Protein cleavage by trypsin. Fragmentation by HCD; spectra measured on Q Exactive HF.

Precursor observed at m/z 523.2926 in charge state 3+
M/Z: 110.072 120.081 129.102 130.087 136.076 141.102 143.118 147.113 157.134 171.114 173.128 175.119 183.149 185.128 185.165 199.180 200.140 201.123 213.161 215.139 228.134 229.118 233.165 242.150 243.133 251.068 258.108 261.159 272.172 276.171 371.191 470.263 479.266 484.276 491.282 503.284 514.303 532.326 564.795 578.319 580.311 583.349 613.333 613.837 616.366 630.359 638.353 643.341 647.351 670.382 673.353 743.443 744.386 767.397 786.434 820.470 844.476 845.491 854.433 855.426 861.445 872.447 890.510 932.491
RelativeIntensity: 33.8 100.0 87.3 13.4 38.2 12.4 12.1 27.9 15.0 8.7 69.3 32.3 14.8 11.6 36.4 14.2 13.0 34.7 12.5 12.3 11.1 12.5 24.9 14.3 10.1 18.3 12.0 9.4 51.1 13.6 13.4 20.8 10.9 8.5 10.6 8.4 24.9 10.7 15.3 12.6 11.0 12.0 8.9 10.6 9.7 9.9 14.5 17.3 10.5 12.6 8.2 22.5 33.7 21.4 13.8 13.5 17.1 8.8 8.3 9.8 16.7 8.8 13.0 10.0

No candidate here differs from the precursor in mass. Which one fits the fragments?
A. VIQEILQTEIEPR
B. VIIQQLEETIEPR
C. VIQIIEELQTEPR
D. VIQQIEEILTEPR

A fits best.

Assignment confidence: near certain, 99%
Annotation: 175.119 -> y(1) | 272.172 -> y(2) | 514.303 -> y(4) | 643.341 -> y(5) | 744.386 -> y(6) | 872.447 -> y(7) | 213.161 -> b(2) | 470.263 -> b(4) | 583.349 -> b(5) | 854.433 -> y(7)-H2O | 855.426 -> y(7)-NH3 | 185.165 -> a(2) | 371.191 -> int(IQE) | 484.276 -> int(IQEI)